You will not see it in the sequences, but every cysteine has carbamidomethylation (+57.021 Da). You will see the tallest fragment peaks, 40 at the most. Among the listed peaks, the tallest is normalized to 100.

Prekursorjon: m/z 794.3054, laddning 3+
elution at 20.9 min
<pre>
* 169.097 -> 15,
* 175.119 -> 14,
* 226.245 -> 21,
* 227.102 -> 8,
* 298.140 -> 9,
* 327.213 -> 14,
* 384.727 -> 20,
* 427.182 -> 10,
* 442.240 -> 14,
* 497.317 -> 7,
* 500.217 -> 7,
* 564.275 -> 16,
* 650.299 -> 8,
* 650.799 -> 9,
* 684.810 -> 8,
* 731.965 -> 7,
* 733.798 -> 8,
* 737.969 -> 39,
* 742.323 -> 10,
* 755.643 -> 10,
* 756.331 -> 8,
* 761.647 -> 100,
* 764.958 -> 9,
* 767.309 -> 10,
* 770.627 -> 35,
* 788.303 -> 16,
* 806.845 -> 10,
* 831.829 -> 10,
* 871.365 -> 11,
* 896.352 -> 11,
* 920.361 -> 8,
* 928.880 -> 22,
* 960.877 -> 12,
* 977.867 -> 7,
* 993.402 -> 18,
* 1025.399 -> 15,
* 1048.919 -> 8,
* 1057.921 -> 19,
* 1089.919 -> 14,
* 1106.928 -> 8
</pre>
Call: APEEDEEDS(ph)GDEDDDRPPKR
Estimated confidence: very strong, 99%
Other candidates: n/a
Modified residues: phosphorylation on S9
Theoretical neutral mass: 2379.8976 Da
Share of listed intensity explained: 69%
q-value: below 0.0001
Matched peaks:
175.119,y1
497.317,y4
327.213,y5 2+
384.727,y6 2+
442.240,y7 2+
564.275,y9 2+
650.299,y11 2+
733.798,y12 2+
920.361,y15 2+
977.867,y16 2+
770.627,y19 3+
169.097,b2
298.140,b3
427.182,b4
684.810,y12-H3PO4 2+
742.323,y13-H3PO4 2+
806.845,y14-H3PO4 2+
871.365,y15-H3PO4 2+
928.880,y16-H3PO4 2+
993.402,y17-H3PO4 2+
1057.921,y18-H3PO4 2+
761.647,parent-H3PO4 3+
788.303,parent-H2O 3+
227.102,internal PE
650.799,y11 2+ isotope

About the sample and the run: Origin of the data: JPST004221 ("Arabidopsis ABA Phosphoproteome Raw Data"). organism=Arabidopsis thaliana. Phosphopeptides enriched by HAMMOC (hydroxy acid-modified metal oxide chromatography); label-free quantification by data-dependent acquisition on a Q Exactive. Sample details: strain: Col-0; genotype: wild type; material: root; treatment: abscisic acid (ABA); dose: 50 µM; time: 0 min; extract: phosphopeptide enrichment (HAMMOC). The digestion used trypsin. For these measurements the instrument was Q Exactive and fragmentation was done by HCD.